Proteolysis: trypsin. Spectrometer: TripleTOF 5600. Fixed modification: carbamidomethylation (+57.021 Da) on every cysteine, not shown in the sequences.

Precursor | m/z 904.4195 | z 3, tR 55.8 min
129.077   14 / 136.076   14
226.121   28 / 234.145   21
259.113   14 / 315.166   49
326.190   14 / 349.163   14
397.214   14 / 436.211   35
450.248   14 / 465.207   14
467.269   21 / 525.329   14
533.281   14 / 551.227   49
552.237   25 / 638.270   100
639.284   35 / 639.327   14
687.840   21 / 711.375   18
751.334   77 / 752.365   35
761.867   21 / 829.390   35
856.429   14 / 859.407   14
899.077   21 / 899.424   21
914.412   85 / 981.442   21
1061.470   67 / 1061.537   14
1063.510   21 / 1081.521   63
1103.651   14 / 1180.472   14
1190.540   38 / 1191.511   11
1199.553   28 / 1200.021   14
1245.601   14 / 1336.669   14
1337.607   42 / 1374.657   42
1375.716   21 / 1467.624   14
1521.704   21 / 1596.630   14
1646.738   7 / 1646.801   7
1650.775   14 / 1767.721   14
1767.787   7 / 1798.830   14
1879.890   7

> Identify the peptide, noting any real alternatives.
ATAAPLNAAYTAEEFEFYLSDSDSK
Match probability: 99%
Runners-up: n/a

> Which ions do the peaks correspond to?
638.270 y6, 914.412 y8, 751.334 y7, 1061.470 y9, 315.166 b4, 551.227 y5, 1337.607 y11, 1374.657 b14, 1190.540 y10, 436.211 y4, 226.121 b3-H2O, 234.145 y2, 1521.704 b15, 136.076 immonium Y, 1245.601 b13, 1650.775 b16, 1767.787 y15

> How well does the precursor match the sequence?
The error is +3.0 ppm, given a calculated m/z of 904.4168.

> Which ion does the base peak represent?
You are looking at y6 at m/z 638.270, which corresponds to the last 6 residues (SDSDSK), charge 1+.

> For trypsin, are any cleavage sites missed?
Missed cleavages: none.

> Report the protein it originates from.
Oxalate--CoA ligase (AAE3, Q9SMT7), residues 81 to 105; number of other genes with the same peptide: 2.